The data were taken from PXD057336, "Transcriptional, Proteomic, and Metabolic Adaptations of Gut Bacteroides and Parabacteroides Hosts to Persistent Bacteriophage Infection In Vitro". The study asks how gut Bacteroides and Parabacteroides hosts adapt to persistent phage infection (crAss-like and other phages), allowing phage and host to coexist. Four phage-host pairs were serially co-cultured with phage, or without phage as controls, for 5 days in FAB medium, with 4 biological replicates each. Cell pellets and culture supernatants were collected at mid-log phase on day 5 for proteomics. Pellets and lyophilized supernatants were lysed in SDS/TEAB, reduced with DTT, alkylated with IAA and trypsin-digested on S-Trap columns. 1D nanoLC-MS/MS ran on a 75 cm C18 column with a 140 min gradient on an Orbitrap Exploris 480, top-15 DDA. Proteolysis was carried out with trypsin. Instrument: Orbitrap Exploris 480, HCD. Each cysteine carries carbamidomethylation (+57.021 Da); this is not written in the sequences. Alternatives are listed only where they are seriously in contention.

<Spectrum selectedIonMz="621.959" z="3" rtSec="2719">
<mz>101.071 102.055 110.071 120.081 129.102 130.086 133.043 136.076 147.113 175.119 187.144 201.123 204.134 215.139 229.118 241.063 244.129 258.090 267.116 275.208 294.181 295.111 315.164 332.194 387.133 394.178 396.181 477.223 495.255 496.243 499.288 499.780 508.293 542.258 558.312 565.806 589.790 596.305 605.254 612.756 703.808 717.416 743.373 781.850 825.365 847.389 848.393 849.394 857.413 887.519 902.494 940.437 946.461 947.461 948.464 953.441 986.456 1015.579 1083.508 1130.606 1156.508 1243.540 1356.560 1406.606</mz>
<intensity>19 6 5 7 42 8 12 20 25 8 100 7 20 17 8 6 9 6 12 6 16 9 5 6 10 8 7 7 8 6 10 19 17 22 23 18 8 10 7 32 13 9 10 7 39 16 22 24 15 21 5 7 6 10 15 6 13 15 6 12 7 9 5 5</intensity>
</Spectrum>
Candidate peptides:
1. TISGVYSSESKNDSDFK (confidence 99%)
Calculated monoisotopic mass: 1862.8534 Da
Bonds covered: 9 of 16
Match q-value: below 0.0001
Observed mass: 1862.855 Da
Ion assignments:
102.055,immonium E
120.081,immonium F
129.102,y1-H2O+
130.086,y1-NH3+
136.076,immonium Y
147.113,y1+
187.144,a2+
215.139,b2+
244.129,int(SGV)
294.181,y2+
496.243,y4+
703.808,y12++
781.850,y14++
825.365,y15++
940.437,y8+
1156.508,y10+
1243.540,y11+
1406.606,y12+
Further peaks fit a co-eluting peptide: CPENFTYQGK [z=2] - y2+ 204.134, b2+ 258.090, y3+ 332.194, b3+ 387.133, y4+ 495.255, y5+ 596.305, y6+ 743.373, y7+ 857.413, y8+ 986.456, y9+ 1083.508